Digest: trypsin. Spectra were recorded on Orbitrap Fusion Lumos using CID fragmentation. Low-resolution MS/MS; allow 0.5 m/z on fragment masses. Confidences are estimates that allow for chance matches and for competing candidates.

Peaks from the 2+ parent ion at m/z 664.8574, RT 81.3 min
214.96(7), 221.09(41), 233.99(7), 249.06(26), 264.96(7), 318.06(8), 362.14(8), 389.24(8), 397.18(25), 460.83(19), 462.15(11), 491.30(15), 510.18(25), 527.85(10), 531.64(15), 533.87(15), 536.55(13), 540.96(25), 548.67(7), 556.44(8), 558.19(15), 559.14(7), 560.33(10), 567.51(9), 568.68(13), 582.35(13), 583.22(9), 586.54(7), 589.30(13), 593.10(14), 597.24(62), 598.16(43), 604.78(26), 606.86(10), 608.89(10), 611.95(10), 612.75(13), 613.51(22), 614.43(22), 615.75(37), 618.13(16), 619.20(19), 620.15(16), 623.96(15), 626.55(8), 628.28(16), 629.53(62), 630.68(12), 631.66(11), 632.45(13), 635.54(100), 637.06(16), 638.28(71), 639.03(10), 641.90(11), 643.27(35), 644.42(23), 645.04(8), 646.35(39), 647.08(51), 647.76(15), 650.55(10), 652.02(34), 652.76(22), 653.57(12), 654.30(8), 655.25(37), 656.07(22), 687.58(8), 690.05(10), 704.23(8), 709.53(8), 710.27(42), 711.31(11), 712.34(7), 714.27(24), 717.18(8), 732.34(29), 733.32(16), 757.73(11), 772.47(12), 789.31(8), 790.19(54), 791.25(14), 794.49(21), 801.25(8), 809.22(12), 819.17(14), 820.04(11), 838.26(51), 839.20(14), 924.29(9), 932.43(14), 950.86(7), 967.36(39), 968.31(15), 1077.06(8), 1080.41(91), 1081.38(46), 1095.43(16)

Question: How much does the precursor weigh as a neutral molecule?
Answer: That works out to 1327.700 Da: (m/z − 1.00728) × 2.

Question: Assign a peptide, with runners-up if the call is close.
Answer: {"TFLEQISLYSK": "99%"}

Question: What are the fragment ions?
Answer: a(2) = 221.09 | y(2) = 233.99 | b(2) = 249.06 | b(3) = 362.14 | y(3) = 397.18 | b(4) = 491.30 | y(4) = 510.18 | y(5) = 597.24 | b(5) = 619.20 | y(6) = 710.27 | y(6) iso1 = 711.31 | b(6)-H2O = 714.27 | b(6) = 732.34 | b(6) iso1 = 733.32 | y(7) = 838.26 | y(7) iso1 = 839.20 | b(8) = 932.43 | y(8) = 967.36 | y(8) iso1 = 968.31 | y(9) = 1080.41 | y(9) iso1 = 1081.38 | b(9) = 1095.43

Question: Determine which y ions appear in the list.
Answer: y2, y3, y4, y5, y6, y7, y8 and y9.

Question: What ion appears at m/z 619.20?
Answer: m/z 619.20 is assigned as b(5), that is, the first 5 residues (TFLEQ), charge 1+.

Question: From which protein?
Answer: Dynein beta chain, ciliary-like (PIBRA_LOCUS8274, A0A9P0XD60, Pieris brassicae), residues 3164 to 3174; the same sequence is also encoded elsewhere (other genes: 1).